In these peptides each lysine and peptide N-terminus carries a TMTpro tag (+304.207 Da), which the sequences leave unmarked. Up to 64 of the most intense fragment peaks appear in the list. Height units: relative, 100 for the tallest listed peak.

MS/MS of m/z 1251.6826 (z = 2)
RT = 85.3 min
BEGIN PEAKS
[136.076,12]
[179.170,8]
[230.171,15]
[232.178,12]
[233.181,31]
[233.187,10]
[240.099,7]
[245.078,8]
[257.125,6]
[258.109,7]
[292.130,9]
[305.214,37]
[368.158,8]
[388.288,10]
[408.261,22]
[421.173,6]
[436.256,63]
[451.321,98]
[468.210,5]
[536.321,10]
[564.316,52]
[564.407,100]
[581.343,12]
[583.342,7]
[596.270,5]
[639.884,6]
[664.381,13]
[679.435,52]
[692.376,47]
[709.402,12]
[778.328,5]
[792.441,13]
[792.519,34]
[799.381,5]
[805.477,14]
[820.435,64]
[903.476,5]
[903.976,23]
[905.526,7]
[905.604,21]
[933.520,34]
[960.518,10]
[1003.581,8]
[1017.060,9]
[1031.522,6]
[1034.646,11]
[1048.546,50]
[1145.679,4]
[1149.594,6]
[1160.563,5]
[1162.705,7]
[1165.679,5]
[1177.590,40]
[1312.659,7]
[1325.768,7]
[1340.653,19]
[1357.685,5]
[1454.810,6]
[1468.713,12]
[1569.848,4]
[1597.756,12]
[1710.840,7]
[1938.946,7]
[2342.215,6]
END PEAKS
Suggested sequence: MQQQLDEYQELLDIK
Match confidence: near certain
Modifications: only the fixed ones; Precursor error: +6.9 ppm; Share of listed intensity explained: 80%; Source protein: Prelamin-A/C (Lmna, P48678); Taxon: Mus musculus; Precursor neutral mass: 2501.351 Da; Order not fixed by the main ion series: none
Peaks accounted for: y1 (451.321), y2 (564.407), y3 (679.435), y4 (792.519), y5 (905.604), y6 (1034.646), y7 (1162.705), y8 (1325.768), y9 (1454.810), y10 (1569.848), b1 (436.256), b2 (564.316), b3 (692.376), b4 (820.435), b5 (933.520), b6 (1048.546), b7 (1177.590), b8 (1340.653), b9 (1468.713), b10 (1597.756), b11 (1710.840), b13 (1938.946), y7-NH3 (1145.679), b6-NH3 (1031.522), b7-NH3 (1160.563), a1 (408.261), a2 (536.321), a3 (664.381), a4 (792.441), a5 (905.526), a7 (1149.594), a8 (1312.659), internal QE-H2O (240.099), internal DE (245.078), internal QQ (257.125), internal QE (258.109), internal YQ (292.130), internal EYQ (421.173), immonium Y (136.076), cleaved tag (305.214)

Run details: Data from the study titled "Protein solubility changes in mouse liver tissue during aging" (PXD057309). Biological source: Mus musculus. Experimental condition: run type: fraction series; material: liver; fraction: 40. The digest was prepared with trypsin. Instrument and fragmentation method: Orbitrap Exploris 480, HCD.